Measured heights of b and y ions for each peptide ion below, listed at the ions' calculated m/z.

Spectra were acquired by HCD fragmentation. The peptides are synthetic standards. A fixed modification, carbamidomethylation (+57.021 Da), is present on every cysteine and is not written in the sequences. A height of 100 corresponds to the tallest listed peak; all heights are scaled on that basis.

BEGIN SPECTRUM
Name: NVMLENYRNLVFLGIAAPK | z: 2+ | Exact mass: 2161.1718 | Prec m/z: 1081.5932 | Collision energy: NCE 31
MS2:
MZ 147.113 INT 15 y1
MZ 214.119 INT 9 b2
MZ 244.166 INT 100 y2
MZ 315.203 INT 28 y3
MZ 345.159 INT 7 b3
MZ 386.240 INT 19 y4
MZ 499.324 INT 4 y5
MZ 556.345 INT 15 y6
MZ 567.772 INT 3 b9²⁺
MZ 624.314 INT 20 b10²⁺
MZ 669.429 INT 5 y7
MZ 673.848 INT 27 b11²⁺
MZ 747.382 INT 18 b12²⁺
MZ 788.454 INT 5 y14²⁺
MZ 803.924 INT 4 b13²⁺
MZ 816.498 INT 11 y8
MZ 832.435 INT 21 b14²⁺
MZ 852.975 INT 3 y15²⁺
MZ 888.977 INT 4 b15²⁺
MZ 924.495 INT 4 b16²⁺
MZ 975.037 INT 7 y17²⁺
MZ 1024.572 INT 3 y18²⁺
MZ 1247.620 INT 8 b10
MZ 1346.688 INT 27 b11
MZ 1493.757 INT 13 b12
MZ 1606.841 INT 11 b13
MZ 1663.862 INT 13 b14
MZ 1776.947 INT 11 b15
MZ 1847.984 INT 16 b16
MZ 1919.021 INT 49 b17
END SPECTRUM

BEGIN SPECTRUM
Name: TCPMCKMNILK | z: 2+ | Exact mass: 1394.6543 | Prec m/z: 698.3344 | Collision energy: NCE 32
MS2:
MZ 147.113 INT 30 y1
MZ 260.197 INT 19 y2
MZ 262.086 INT 48 b2
MZ 519.269 INT 9 y8²⁺
MZ 567.795 INT 76 y9²⁺
MZ 618.364 INT 9 y5
MZ 647.811 INT 10 y10²⁺
MZ 746.459 INT 11 y6
MZ 906.490 INT 25 y7
MZ 1037.530 INT 21 y8
MZ 1134.583 INT 100 y9
END SPECTRUM

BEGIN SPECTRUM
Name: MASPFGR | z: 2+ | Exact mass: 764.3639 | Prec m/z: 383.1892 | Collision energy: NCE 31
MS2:
MZ 175.119 INT 12 y1
MZ 203.085 INT 38 b2
MZ 232.140 INT 11 y2
MZ 238.634 INT 45 y4²⁺
MZ 282.150 INT 7 y5²⁺
MZ 290.117 INT 14 b3
MZ 379.209 INT 33 y3
MZ 476.262 INT 87 y4
MZ 563.294 INT 100 y5
MZ 634.331 INT 83 y6
END SPECTRUM

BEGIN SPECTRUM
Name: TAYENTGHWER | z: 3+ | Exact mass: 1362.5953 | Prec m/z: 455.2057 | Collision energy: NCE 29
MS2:
MZ 173.092 INT 32 b2
MZ 175.119 INT 12 y1
MZ 304.162 INT 6 y2
MZ 314.154 INT 3 y4²⁺
MZ 336.155 INT 2 b3
MZ 342.664 INT 2 y5²⁺
MZ 393.188 INT 4 y6²⁺
MZ 450.210 INT 28 y7²⁺
MZ 490.241 INT 13 y3
MZ 514.731 INT 33 y8²⁺
MZ 579.241 INT 2 b5
MZ 596.263 INT 100 y9²⁺
MZ 627.300 INT 9 y4
MZ 631.781 INT 22 y10²⁺
MZ 684.321 INT 15 y5
MZ 785.369 INT 8 y6
MZ 899.412 INT 16 y7
MZ 1028.454 INT 4 y8
END SPECTRUM

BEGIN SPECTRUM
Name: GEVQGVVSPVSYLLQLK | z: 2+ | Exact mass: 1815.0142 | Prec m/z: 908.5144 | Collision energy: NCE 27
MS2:
MZ 147.113 INT 4 y1
MZ 187.071 INT 22 b2
MZ 260.197 INT 7 y2
MZ 286.140 INT 25 b3
MZ 388.255 INT 8 y3
MZ 414.198 INT 9 b4
MZ 471.220 INT 15 b5
MZ 501.340 INT 10 y4
MZ 530.824 INT 2 y9²⁺
MZ 570.288 INT 40 b6
MZ 574.340 INT 2 y10²⁺
MZ 614.424 INT 6 y5
MZ 669.357 INT 22 b7
MZ 673.408 INT 2 y12²⁺
MZ 756.389 INT 12 b8
MZ 765.948 INT 10 y14²⁺
MZ 777.487 INT 5 y6
MZ 815.482 INT 3 y15²⁺
MZ 864.519 INT 10 y7
MZ 952.510 INT 2 b10
MZ 963.587 INT 2 y8
MZ 1039.542 INT 1 b11
MZ 1060.640 INT 62 y9
MZ 1147.672 INT 95 y10
MZ 1202.605 INT 1 b12
MZ 1246.741 INT 100 y11
MZ 1315.689 INT 1 b13
MZ 1345.809 INT 12 y12
MZ 1402.830 INT 40 y13
MZ 1428.773 INT 1 b14
MZ 1530.889 INT 4 y14
MZ 1556.832 INT 1 b15
END SPECTRUM

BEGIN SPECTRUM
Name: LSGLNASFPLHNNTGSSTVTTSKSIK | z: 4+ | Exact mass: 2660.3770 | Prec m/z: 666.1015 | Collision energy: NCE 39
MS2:
MZ 147.113 INT 64 y1
MZ 159.113 INT 5 y4³⁺
MZ 201.123 INT 69 b2
MZ 258.145 INT 60 b3
MZ 260.197 INT 13 y2
MZ 332.205 INT 5 y6²⁺
MZ 347.229 INT 52 y3
MZ 371.229 INT 6 b4
MZ 382.729 INT 13 y7²⁺
MZ 432.263 INT 6 y8²⁺
MZ 475.324 INT 20 y4
MZ 562.356 INT 34 y5
MZ 626.328 INT 6 b12²⁺
MZ 663.404 INT 48 y6
MZ 762.897 INT 5 y15²⁺
MZ 764.451 INT 100 y7
MZ 831.426 INT 24 y16²⁺
MZ 863.520 INT 30 y8
MZ 936.495 INT 21 y18²⁺
MZ 964.567 INT 13 y9
MZ 1010.029 INT 7 y19²⁺
MZ 1051.599 INT 11 y10
MZ 1138.631 INT 7 y11
MZ 1195.653 INT 11 y12
MZ 1410.743 INT 6 y14
MZ 1524.786 INT 6 y15
END SPECTRUM

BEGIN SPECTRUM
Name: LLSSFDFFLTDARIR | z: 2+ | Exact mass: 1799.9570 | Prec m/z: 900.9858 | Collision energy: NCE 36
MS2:
MZ 175.119 INT 34 y1
MZ 227.175 INT 36 b2
MZ 288.203 INT 8 y2
MZ 314.207 INT 9 b3
MZ 422.754 INT 3 y7²⁺
MZ 496.288 INT 4 y8²⁺
MZ 515.341 INT 61 y4
MZ 569.822 INT 100 y9²⁺
MZ 627.336 INT 3 y10²⁺
MZ 630.368 INT 8 y5
MZ 663.335 INT 3 b6
MZ 700.870 INT 4 y11²⁺
MZ 731.416 INT 14 y6
MZ 744.386 INT 5 y12²⁺
MZ 787.902 INT 20 y13²⁺
MZ 957.472 INT 3 b8
MZ 991.568 INT 9 y8
MZ 1138.637 INT 8 y9
MZ 1253.664 INT 3 y10
END SPECTRUM

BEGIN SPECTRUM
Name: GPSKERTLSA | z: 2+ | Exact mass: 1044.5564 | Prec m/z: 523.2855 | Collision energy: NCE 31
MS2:
MZ 155.081 INT 57 b2
MZ 177.087 INT 28 y2
MZ 242.114 INT 22 b3
MZ 402.732 INT 12 y7²⁺
MZ 435.246 INT 41 b8²⁺
MZ 446.248 INT 14 y8²⁺
MZ 478.762 INT 25 b9²⁺
MZ 494.775 INT 26 y9²⁺
MZ 676.362 INT 69 y6
MZ 804.457 INT 47 y7
MZ 869.484 INT 19 b8
MZ 891.489 INT 100 y8
END SPECTRUM

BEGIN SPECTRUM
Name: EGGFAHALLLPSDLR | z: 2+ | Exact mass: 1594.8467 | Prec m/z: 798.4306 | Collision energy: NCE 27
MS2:
MZ 175.119 INT 7 y1
MZ 244.093 INT 3 b3
MZ 288.203 INT 100 y2
MZ 391.161 INT 3 b4
MZ 403.230 INT 1 y3
MZ 462.198 INT 4 b5
MZ 490.262 INT 2 y4
MZ 567.835 INT 31 y10²⁺
MZ 587.315 INT 67 y5
MZ 599.257 INT 32 b6
MZ 603.354 INT 8 y11²⁺
MZ 654.833 INT 1 b13²⁺
MZ 670.294 INT 39 b7
MZ 676.888 INT 2 y12²⁺
MZ 700.399 INT 42 y6
MZ 705.399 INT 5 y13²⁺
MZ 733.909 INT 10 y14²⁺
MZ 783.378 INT 31 b8
MZ 813.483 INT 41 y7
MZ 896.462 INT 33 b9
MZ 926.567 INT 52 y8
MZ 997.604 INT 55 y9
MZ 1009.547 INT 34 b10
MZ 1106.599 INT 1 b11
MZ 1134.663 INT 21 y10
MZ 1205.700 INT 6 y11
MZ 1308.658 INT 20 b13
MZ 1421.742 INT 1 b14
END SPECTRUM